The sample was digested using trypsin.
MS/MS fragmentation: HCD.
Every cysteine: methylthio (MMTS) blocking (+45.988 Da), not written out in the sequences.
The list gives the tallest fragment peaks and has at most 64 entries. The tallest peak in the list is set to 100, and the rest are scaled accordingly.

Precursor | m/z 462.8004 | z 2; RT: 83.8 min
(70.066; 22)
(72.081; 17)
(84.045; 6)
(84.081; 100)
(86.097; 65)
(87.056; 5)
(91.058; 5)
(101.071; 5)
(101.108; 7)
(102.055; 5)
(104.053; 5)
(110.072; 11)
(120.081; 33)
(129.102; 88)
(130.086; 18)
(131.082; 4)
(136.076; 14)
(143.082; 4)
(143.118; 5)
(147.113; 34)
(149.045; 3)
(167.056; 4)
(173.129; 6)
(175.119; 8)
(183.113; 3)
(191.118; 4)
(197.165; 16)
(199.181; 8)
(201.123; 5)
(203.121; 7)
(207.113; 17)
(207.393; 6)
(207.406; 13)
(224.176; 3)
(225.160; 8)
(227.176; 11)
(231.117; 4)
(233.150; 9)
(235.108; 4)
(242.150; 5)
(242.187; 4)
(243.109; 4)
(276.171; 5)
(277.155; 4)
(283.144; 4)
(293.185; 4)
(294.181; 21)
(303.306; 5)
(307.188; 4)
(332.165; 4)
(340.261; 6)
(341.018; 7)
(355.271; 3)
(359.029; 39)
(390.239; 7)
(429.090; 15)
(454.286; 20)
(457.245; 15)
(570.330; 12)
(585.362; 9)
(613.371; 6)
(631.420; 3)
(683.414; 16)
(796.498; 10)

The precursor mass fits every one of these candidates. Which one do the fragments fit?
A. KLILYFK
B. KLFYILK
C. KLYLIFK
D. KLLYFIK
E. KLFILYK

Choice A, KLILYFK. The counts of b and y ions that match are 9 for A, 4 for B, 6 for C, 6 for D and 4 for E.

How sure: secure
Peak annotations: Imm-K-NH3 (84.081), y1-H2O (129.102), Imm-L/I (86.097), y1 (147.113), Imm-F (120.081), y2 (294.181), prec-NH3²⁺ (454.286), y1-NH3 (130.086), y5 (683.414), y3 (457.245), Imm-Y (136.076), y4 (570.330), y6 (796.498), b2-NH3 (225.160), y6-NH3²⁺ (390.239), a1 (101.108), internal LIL (340.261), y2-H2O (276.171), b2 (242.187), y2-NH3 (277.155), b5 (631.420), b3 (355.271), b2-H2O (224.176)